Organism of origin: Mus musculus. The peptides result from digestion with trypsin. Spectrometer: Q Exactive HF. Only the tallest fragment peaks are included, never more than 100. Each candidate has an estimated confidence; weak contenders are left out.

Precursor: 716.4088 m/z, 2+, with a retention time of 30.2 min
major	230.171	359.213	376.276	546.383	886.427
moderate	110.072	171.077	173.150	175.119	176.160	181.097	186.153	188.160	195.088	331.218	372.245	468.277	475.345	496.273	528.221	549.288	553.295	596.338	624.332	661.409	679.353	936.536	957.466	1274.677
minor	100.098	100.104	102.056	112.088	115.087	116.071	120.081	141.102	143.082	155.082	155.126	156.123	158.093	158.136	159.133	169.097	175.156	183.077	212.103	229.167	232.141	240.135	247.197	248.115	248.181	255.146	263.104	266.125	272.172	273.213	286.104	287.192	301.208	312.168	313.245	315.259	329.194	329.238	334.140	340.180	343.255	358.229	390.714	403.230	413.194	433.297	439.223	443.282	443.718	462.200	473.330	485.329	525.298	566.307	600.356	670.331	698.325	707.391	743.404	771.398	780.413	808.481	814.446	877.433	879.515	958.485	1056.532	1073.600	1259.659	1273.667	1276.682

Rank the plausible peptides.
[TMT6plex]-EHGAFDAVK[TMT6plex]
Certainty: 99%

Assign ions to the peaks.
- immonium E, 102.06
- immonium H, 110.07
- immonium F, 120.08
- internal HG, 195.09
- tag ion, 230.17
- internal FD, 263.10
- internal HGA, 266.13
- a1, 331.22
- internal AFD, 334.14
- b1, 359.21
- y1, 376.28
- internal HGAF, 413.19
- b6^2+, 443.72
- a2, 468.28
- y2, 475.35
- b2, 496.27
- a3, 525.30
- y3, 546.38
- b3, 553.30
- a4, 596.34
- b4, 624.33
- y4, 661.41
- a5, 743.40
- b5, 771.40
- y5, 808.48
- y6, 879.52
- b6, 886.43
- y7, 936.54
- b7, 957.47
- b8, 1056.53
- y8, 1073.60